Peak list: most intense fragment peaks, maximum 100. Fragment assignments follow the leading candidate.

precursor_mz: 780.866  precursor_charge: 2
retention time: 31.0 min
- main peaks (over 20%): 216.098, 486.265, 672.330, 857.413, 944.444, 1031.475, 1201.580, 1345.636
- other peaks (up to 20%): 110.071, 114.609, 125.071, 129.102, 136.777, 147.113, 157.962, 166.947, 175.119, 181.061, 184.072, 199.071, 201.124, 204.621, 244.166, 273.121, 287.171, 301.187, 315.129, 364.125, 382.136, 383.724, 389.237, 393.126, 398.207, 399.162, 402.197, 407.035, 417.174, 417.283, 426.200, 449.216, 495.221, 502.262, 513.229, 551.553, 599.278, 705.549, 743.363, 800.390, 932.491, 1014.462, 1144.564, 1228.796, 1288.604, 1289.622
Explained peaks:
- 129.102: y1-H2O
- 147.113: y1
- 199.071: b2-NH3
- 201.124: int LS
- 216.098: b2
- 244.166: y2
- 273.121: b3
- 301.187: y3
- 315.129: int EGQ
- 399.162: b5-H2O
- 417.174: b5
- 486.265: y5
- 513.229: b6-NH3
- 599.278: b7-H2O
- 672.330: y7
- 743.363: y8
- 800.390: y9
- 857.413: y10
- 944.444: y11
- 1031.475: y12
- 1144.564: y13
- 1201.580: y14
- 1288.604: y15
- 1345.636: y16
Match: SQGSGLSSGGAGEGQGPK
How sure: 99%
Monoisotopic mass: 1559.7176 Da; Bonds covered: 14 of 17; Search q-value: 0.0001; Protein's organism: Mus musculus; Precursor neutral mass: 1559.717 Da

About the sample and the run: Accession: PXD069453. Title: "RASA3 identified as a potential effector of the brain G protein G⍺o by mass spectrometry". Sample organism: Mus musculus. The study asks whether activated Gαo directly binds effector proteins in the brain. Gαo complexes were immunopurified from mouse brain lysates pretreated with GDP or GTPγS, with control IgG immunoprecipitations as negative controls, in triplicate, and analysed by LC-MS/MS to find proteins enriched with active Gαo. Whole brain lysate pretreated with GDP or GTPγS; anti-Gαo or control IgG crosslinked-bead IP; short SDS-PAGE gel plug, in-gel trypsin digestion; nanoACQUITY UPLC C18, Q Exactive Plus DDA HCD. Experimental condition: material: whole brain lysate immunoprecipitate; treatment: control IgG IP; extract: gel plug in-gel tryptic digest. Enzyme: trypsin. The mass spectrometer used was Q Exactive Plus, with HCD as the fragmentation method.